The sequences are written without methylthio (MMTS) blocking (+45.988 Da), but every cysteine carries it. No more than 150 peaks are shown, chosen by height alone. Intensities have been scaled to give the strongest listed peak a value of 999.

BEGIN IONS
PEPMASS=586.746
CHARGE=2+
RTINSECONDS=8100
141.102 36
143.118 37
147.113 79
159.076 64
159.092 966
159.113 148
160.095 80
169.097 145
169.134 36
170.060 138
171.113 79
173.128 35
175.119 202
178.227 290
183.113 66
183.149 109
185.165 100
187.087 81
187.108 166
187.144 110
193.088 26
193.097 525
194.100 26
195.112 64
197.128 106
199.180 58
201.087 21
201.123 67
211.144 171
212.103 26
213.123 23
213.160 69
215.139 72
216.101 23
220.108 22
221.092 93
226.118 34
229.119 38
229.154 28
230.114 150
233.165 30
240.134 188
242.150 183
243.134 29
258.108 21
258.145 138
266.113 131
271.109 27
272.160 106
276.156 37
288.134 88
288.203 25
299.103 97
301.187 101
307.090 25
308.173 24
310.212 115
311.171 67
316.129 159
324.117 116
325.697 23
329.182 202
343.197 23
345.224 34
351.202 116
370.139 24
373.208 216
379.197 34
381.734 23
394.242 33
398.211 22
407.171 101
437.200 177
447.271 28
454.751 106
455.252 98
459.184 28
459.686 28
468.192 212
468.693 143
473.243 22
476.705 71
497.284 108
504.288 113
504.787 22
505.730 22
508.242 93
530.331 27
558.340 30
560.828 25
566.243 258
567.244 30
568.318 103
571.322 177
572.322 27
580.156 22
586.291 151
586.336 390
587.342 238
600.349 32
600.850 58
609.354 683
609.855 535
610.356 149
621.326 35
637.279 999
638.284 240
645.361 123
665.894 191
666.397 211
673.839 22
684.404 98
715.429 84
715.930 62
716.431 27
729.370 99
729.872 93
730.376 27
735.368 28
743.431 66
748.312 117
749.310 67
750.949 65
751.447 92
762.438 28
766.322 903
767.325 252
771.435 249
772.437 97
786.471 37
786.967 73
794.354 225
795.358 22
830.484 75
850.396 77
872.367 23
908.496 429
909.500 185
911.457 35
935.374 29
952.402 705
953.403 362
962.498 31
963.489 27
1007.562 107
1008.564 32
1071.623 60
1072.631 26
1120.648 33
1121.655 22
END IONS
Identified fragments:
159.092: W immonium
160.095: W immonium M+1
175.119: y1
193.097: a2
194.100: a2 M+1
221.092: b2
307.090: y2-NH3
324.117: y2
407.171: b3
437.200: y3
468.192: y7-NH3²⁺
468.693: y7-NH3²⁺ M+1
476.705: y7²⁺
566.243: y4
567.244: y4 M+1
637.279: y5
638.284: y5 M+1
748.312: y6-H2O
749.310: y6-H2O M+1
766.322: y6
767.325: y6 M+1
935.374: y7-NH3
952.402: y7
953.403: y7 M+1
Proposed sequence: GYWEAELCR
Conf.: 0.99
Chemical formula: C51H73N13O15S2; Explained intensity: 37%; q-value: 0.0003; From protein: Bromodomain PHD finger transcription factor (Bptf, A2A654); Protein positions: 522-530; Species: Mus musculus; Residues whose order the peaks leave open: G1-Y2

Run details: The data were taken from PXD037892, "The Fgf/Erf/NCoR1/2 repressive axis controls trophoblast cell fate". Taxon: Mus musculus. The study asks how Fgf/Erk signalling inhibition in mouse trophoblast stem cells turns the repressor Erf into a partner of the NCoR1/2 co-repressor complex to drive differentiation. Flag-tagged Erf or Tbl1x was pulled down from nuclear extracts of PD0325901-treated cells and interactors were identified by mass spectrometry. These two runs are Tbl1x-3xFlag pull-downs after PD treatment. Conditions of this sample: strain: TSGFP trophoblast stem cell line; material: trophoblast stem cells; genotype: Tbl1x-3xFlag overexpression; treatment: PD0325901; dose: 3 µM; extract: anti-FLAG co-immunoprecipitation of nuclear extract, on-bead digest; method: Orbitrap Fusion Lumos. Proteins were subjected to digestion with trypsin. Fragmented using HCD.